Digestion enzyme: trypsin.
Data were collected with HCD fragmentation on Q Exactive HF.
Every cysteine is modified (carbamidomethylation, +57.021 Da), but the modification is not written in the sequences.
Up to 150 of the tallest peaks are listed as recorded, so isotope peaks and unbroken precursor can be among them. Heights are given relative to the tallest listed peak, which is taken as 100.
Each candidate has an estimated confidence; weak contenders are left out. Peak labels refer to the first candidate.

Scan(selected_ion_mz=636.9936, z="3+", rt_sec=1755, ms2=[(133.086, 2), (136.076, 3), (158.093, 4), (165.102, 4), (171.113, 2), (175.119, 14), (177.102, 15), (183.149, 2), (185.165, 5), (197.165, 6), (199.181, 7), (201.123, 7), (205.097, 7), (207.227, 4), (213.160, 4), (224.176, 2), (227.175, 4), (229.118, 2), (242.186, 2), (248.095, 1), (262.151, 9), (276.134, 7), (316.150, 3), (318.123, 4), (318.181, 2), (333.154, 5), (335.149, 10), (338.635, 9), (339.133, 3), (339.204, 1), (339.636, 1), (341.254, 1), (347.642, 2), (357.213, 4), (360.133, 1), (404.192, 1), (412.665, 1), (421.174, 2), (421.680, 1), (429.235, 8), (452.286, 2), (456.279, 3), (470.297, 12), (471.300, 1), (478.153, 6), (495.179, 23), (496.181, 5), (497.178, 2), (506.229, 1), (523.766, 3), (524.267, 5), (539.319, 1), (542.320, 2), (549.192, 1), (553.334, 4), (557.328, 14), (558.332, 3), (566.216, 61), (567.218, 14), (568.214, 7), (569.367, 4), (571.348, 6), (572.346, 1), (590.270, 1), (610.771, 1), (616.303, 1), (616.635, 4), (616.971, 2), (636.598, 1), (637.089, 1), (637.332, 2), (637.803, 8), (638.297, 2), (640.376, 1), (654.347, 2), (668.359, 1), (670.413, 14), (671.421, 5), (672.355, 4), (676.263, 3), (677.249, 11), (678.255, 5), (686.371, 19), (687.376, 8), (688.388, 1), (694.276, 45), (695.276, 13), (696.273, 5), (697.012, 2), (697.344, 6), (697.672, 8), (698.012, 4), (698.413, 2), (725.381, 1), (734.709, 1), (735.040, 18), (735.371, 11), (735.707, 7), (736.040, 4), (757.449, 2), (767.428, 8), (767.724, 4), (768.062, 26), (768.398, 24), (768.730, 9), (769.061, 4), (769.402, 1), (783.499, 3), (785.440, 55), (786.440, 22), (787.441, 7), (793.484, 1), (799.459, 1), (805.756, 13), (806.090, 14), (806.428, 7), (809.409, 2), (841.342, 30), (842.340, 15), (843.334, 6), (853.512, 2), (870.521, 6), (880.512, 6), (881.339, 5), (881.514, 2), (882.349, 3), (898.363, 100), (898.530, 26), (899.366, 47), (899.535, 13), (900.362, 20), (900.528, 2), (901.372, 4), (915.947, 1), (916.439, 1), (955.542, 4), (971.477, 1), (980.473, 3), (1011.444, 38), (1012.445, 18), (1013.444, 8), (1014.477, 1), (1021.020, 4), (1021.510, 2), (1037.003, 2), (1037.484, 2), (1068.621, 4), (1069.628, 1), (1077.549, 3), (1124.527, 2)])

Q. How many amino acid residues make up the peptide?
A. The peptide is 16 residues long.

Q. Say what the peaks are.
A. y1-NH3 at 158.093, int(IG) at 171.113, y1 at 175.119, int(GF-CO) at 177.102, int(VI-CO) at 185.165, int(II-CO) at 199.181, a2 at 201.123, int(GF) at 205.097, int(VI) at 213.160, int(II) at 227.175, b2 at 229.118, int(LK) at 242.186, y3^2 at 248.095, int(FQ) at 276.134, int(TDV) at 316.150, y2-NH3 at 318.123, int(IGF) at 318.181, int(GFQ) at 333.154, y2 at 335.149, b3-H2O at 339.204, y5^2 at 347.642, b3 at 357.213, int(QAC) at 360.133, int(GFQA) at 404.192, y6-NH3^2 at 412.665, y6^2 at 421.174, y6^2 iso1 at 421.680, int(ITDV) at 429.235, b4-H2O at 452.286, b4 at 470.297, b4 iso1 at 471.300, y3-NH3 at 478.153, y3 at 495.179, y3 iso1 at 496.181, y8^2 at 506.229, y4-NH3 at 549.192, b5-H2O at 553.334, y4 at 566.216, y4 iso1 at 567.218, b5 at 571.348, b5 iso1 at 572.346, b6-H2O at 668.359, y5-NH3 at 677.249, y5-NH3 iso1 at 678.255, b6 at 686.371, b6 iso1 at 687.376, y5 at 694.276, y5 iso1 at 695.276, y5 iso2 at 696.273, a7 at 757.449, b7-H2O at 767.428, b7 at 785.440, b7 iso1 at 786.440, b7 iso2 at 787.441, y6 at 841.342, y6 iso1 at 842.340, b8-H2O at 880.512, y7-NH3 at 881.339, b8-H2O iso1 at 881.514, y7-NH3 iso1 at 882.349, y7 at 898.363, b8 at 898.530, y7 iso1 at 899.366, b8 iso1 at 899.535, y7 iso2 at 900.362, y7 iso3 at 901.372, y8 at 1011.444, y8 iso1 at 1012.445, y8 iso2 at 1013.444, b10 at 1068.621, b10 iso1 at 1069.628, y9 at 1124.527

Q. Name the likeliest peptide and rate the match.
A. DLKITDVIIGFQACCR (prob. 99%)

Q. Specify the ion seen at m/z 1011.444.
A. Ion y8 is the peak at m/z 1011.444: the last 8 residues (IGFQACCR), charge 1+.

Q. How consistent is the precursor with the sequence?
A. The deviation from the calculated m/z of 636.9939 is -0.4 ppm.

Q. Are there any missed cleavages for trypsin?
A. Yes, 1; the enzyme did not cut after K3.